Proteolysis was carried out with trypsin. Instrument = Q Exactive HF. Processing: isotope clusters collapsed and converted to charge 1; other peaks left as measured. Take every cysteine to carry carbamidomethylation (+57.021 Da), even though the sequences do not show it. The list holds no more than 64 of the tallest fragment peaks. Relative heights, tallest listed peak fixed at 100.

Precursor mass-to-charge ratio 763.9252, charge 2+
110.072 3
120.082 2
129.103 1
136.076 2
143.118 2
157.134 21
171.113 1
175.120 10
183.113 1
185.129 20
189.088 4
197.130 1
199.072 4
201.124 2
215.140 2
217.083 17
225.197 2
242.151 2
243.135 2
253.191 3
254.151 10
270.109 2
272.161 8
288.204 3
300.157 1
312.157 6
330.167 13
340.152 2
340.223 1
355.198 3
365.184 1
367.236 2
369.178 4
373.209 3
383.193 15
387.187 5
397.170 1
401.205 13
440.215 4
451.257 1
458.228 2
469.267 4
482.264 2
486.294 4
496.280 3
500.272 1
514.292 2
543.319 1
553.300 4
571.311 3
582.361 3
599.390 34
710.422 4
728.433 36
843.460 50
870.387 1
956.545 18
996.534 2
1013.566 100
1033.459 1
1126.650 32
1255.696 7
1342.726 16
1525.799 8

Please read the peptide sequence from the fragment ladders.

A precursor at m/z 763.9252 with charge 2+ means a neutral mass of 1525.836 Da.

y ions: C-terminus first, starting mass water plus a proton (19.018):
y1 175.120: +156.102 = R
y2 288.204: +113.084 = L/I
y? 599.390: +311.186 = a stretch that the mass alone does not identify
y? 728.433: +129.043 = E
y? 843.460: +115.027 = D
y? 956.545: +113.085 = L/I
y? 1013.566: +57.021 = G
y? 1126.650: +113.084 = L/I
y? 1255.696: +129.046 = E
y? 1342.726: +87.030 = S
Remainder from the last y ion to MH+: 184.12 = maybe A + L/I; order not shown

b series, read from the N-terminus, beginning at a proton (1.007):
b2 185.129: +184.122 = maybe A + L/I; order not shown
b3 272.161: +87.032 = S
b4 401.205: +129.044 = E
b5 514.292: +113.087 = L/I
b6 571.311: +57.019 = G

Combined: {184.122}SELGLDE{311.186}LR. These steps give only the mass of each gap. Mass does not tell L from I, so L stands for either.

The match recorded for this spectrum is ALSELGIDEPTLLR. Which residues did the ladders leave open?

184.122 Da is AL, whose residues add up to 184.121.
311.186 Da is PTL, whose residues add up to 311.185.
The peptide's calculated mass is 1525.835 Da.

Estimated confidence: confident, 99%
Peak labels: internal-LG-CO 143.118, a2 157.134, internal-LG 171.113, y1 175.120, internal-LS-H2O 183.113, b2 185.129, internal-SE-CO 189.088, internal-TL-H2O 197.130, internal-SE-H2O 199.072, internal-LS 201.124, internal-TL 215.140, internal-SE 217.083, internal-EL 243.135, b3-H2O 254.151, b3 272.161, y2 288.204, internal-ELG 300.157, internal-LSE-H2O 312.157, internal-LSE 330.167, a4 373.209, b4-H2O 383.193, internal-SELG 387.187, b4 401.205, a5 486.294, b5-H2O 496.280, b5 514.292, a6 543.319, b6-H2O 553.300, b6 571.311, y5-NH3 582.361, y5 599.390, y6-H2O 710.422, y6 728.433, y7 843.460, y8 956.545, y9-NH3 996.534, y9 1013.566, y10 1126.650, y11 1255.696, y12 1342.726